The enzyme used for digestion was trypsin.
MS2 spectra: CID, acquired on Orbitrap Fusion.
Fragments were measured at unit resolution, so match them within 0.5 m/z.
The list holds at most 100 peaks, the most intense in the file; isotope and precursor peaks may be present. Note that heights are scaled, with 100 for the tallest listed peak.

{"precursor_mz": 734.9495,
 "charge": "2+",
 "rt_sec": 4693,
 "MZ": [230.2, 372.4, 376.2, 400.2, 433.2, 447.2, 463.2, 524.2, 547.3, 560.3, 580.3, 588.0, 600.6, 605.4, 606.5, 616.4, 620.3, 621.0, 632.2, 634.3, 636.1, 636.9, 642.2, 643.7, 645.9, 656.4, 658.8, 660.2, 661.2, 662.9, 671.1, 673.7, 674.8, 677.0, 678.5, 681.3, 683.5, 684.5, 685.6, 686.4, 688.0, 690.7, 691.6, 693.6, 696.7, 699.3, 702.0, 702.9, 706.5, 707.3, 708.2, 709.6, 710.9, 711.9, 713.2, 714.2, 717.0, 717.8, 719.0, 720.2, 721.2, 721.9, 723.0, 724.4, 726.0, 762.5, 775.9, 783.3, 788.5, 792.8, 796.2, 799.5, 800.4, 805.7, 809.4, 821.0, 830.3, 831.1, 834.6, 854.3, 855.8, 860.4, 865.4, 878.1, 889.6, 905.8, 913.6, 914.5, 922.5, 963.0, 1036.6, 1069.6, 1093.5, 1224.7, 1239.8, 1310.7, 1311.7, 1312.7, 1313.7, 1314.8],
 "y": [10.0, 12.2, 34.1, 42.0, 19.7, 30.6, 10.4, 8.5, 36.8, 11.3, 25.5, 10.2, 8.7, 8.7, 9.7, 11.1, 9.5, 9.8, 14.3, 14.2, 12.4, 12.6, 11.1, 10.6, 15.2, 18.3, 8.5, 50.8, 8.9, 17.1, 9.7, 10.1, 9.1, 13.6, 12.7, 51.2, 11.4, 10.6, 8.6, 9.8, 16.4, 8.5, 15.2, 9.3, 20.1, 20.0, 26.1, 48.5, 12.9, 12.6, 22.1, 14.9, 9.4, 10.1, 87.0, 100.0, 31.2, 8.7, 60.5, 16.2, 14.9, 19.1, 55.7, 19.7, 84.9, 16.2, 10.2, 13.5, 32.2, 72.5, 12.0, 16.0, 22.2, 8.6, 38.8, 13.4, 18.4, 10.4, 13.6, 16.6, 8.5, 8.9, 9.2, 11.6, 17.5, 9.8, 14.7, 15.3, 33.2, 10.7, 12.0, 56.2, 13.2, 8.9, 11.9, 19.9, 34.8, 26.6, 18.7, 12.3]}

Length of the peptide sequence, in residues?
8 amino acid residues.

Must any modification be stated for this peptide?
Yes, this peptide carries a TMT 6/10/11-plex tag on the N-terminus, acetylation on K1 and a TMT 6/10/11-plex tag on K8.

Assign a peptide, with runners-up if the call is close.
{"[TMT6plex]-K[Acetyl]FIQTFGK[TMT6plex]": "99%"}

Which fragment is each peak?
y1 376.2; b1 400.2; y2 433.2; b2 547.3; y3 580.3; y4 681.3; parent-H2O++ 726.0; b4 788.5; y5 809.4; b5 889.6; y6 922.5; b6 1036.6; y7 1069.6; b7 1093.5

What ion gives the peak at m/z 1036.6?
mz=1036.6; ion=b6; description=the first 6 residues (KFIQTF), charge 1+

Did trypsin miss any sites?
Zero missed sites.

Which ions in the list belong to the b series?
b1, b2, b4, b5, b6 and b7.